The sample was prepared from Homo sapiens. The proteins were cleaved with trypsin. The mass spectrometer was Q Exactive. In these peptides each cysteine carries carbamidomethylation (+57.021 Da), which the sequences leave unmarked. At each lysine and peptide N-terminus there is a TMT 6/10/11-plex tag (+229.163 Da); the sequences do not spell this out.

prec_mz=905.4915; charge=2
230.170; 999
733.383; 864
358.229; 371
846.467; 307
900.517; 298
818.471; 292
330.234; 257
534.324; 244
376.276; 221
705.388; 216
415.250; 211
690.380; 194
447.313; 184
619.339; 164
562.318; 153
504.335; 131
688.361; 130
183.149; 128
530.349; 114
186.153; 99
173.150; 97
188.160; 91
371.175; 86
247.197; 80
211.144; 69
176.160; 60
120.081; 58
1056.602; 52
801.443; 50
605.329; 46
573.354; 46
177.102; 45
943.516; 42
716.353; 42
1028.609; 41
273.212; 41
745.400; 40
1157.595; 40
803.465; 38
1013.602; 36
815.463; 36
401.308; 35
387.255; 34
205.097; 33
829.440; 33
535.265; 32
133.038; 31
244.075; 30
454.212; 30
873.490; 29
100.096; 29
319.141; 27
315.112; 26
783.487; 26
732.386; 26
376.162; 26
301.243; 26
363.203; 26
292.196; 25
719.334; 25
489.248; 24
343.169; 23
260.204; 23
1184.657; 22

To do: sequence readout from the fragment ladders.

Neutral precursor mass: 1808.968 Da, from m/z 905.4915 at charge 2+.

b series (read from the N-terminus; start 1.007, a proton):
b1 358.229: +357.222 = Q with the terminal +229.16
b2 415.250: +57.021 = G
b3 562.318: +147.068 = F
b4 619.339: +57.021 = G
b5 733.383: +114.044 = N
b6 846.467: +113.084 = L/I
b7 943.516: +97.049 = P
b8 1056.602: +113.086 = L/I
Whole peptide (MH+, less water) minus the last b ion: 735.36 = a gap of unknown composition

From these steps alone: QGFGNLPL{735.36}. I and L are not distinguished.

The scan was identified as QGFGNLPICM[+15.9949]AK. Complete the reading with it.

Gap 735.36 -> C[+57.0215]M[+15.9949]AK[+229.1629] (735.361)
Whole peptide: calculated 1808.968 Da, measured 1808.968.

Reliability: 0.99
What each peak is: 120.081 immonium F, 177.102 int. GF-CO, 183.149 int. LP-CO, 205.097 int. GF, 211.144 int. LP, 230.170 whole tag, 319.141 int. FGN, 330.234 a1, 358.229 b1, 371.175 int. PIC, 376.162 int. GFGN, 376.276 y1, 387.255 a2, 415.250 b2, 447.313 y2, 530.349 y3-CH4SO, 534.324 a3, 562.318 b3, 619.339 b4, 690.380 y4-CH4SO, 705.388 a5, 716.353 b5-NH3, 733.383 b5, 803.465 y5-CH4SO, 818.471 a6, 829.440 b6-NH3, 846.467 b6, 873.490 prec-CH4SO^2+, 900.517 y6-CH4SO, 943.516 b7, 1013.602 y7-CH4SO, 1028.609 a8, 1056.602 b8